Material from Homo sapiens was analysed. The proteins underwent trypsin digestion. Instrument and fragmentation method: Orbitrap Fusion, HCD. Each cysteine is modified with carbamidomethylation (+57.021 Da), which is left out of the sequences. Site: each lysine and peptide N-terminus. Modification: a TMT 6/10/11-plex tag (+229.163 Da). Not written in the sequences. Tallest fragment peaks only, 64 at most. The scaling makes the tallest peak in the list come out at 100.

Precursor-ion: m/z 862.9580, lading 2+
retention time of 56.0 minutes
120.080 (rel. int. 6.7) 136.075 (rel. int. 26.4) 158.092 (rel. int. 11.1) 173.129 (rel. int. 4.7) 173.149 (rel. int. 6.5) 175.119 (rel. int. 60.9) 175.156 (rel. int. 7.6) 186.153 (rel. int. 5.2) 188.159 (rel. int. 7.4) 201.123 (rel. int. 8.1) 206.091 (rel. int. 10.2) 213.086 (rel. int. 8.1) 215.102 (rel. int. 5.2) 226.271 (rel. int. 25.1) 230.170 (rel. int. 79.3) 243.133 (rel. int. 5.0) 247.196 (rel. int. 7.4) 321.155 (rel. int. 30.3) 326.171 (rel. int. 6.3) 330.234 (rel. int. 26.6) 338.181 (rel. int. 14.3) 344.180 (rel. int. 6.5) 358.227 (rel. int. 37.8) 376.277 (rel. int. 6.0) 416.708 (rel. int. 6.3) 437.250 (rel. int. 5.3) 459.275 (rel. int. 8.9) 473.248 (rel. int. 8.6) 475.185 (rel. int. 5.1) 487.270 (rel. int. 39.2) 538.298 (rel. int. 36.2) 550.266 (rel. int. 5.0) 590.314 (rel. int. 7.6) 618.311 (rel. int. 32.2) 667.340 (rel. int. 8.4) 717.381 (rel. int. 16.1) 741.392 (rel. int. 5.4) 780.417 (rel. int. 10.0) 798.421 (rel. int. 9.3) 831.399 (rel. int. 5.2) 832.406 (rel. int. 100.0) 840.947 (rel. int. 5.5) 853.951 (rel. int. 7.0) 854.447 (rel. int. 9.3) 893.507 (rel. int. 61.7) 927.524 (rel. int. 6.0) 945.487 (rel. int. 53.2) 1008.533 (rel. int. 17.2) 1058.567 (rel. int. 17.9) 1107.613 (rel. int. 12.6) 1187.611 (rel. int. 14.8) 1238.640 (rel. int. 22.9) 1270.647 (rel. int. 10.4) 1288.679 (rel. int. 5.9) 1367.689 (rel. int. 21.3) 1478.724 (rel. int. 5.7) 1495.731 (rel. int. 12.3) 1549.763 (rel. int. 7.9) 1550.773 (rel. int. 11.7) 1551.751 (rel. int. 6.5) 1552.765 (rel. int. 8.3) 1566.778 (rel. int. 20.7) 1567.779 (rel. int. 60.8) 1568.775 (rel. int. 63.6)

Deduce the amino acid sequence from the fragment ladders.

For precursor m/z 862.9580 and charge 2+: neutral mass 1723.901 Da.

y series, read from the C-terminus, beginning at water plus a proton (19.018):
y1 175.119: +156.101 = R
y2 338.181: +163.062 = Y
y3 437.250: +99.069 = V
y4 538.298: +101.048 = T
y5 667.340: +129.042 = E
y6 780.417: +113.077 = L/I
y7 893.507: +113.090 = L/I
y8 1008.533: +115.026 = D
y9 1107.613: +99.080 = V
y10 1238.640: +131.027 = M
y11 1367.689: +129.049 = E
Last y -> MH+ (whole peptide): 357.22 = Q with the terminal +229.16

Series: b; read from: N-terminus; start: a proton (1.007):
b1 358.227: +357.220 = Q with the terminal +229.16
b2 487.270: +129.043 = E
b3 618.311: +131.041 = M
b4 717.381: +99.070 = V
b5 832.406: +115.025 = D
b6 945.487: +113.081 = L/I
b7 1058.567: +113.080 = L/I
b8 1187.611: +129.044 = E

The assignment is QEMVDIIETVYR, and calculation gives its mass as 1723.902 Da. The steps do not tell L from I, so the letters chosen there are not shown by the ladders.

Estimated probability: 99%
Assigned peaks:
136.08 → Y immonium
158.09 → y1-NH3
173.13 → internal-TV-CO
175.12 → y1
201.12 → internal-TV
215.10 → internal-VD
230.17 → whole tag
243.13 → internal-IE
321.16 → y2-NH3
326.17 → internal-IET-H2O
330.23 → a1
338.18 → y2
344.18 → internal-IET
358.23 → b1
437.25 → y3
459.28 → a2
475.19 → internal-EMVD
487.27 → b2
538.30 → y4
590.31 → a3
618.31 → b3
667.34 → y5
717.38 → b4
780.42 → y6
832.41 → b5
853.95 → precursor-H2O++
854.45 → precursor-NH3++
893.51 → y7
945.49 → b6
1008.53 → y8
1058.57 → b7
1107.61 → y9
1187.61 → b8
1238.64 → y10
1270.65 → b9-H2O
1367.69 → y11